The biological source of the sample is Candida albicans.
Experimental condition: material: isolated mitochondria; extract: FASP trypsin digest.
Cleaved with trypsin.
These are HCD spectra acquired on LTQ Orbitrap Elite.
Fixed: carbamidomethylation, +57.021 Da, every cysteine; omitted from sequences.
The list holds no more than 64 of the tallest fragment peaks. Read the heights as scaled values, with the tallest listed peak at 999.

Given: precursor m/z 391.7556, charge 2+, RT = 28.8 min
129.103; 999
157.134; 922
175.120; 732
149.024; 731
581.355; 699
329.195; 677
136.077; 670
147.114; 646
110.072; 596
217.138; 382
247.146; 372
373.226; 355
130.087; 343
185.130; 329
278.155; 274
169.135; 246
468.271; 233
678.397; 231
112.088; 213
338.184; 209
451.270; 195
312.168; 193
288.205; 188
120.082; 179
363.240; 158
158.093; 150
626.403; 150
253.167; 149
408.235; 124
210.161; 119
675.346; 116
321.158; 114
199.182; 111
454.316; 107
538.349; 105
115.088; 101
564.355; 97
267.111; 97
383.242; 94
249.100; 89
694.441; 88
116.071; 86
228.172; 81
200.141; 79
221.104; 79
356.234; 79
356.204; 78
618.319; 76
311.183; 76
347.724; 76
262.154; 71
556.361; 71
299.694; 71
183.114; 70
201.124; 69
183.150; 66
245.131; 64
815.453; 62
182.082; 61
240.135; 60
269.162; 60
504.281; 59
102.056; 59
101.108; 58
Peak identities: [(112.088, "imm. R-NH3"), (157.134, "a(2)"), (158.093, "y(1)-NH3"), (175.120, "y(1)"), (185.130, "b(2)"), (299.694, "y(5)++"), (311.183, "y(3)-H2O"), (312.168, "y(3)-NH3"), (329.195, "y(3)"), (347.724, "y(6)-NH3++"), (356.234, "y(6)++"), (383.242, "precursor-NH3++"), (454.316, "b(4)"), (468.271, "y(4)-NH3"), (581.355, "y(5)-NH3"), (694.441, "y(6)-NH3")]
Candidate: ALLRPGR, probability 80%; else ALIRPGR, probability 15%
Neutral mass: 781.497 Da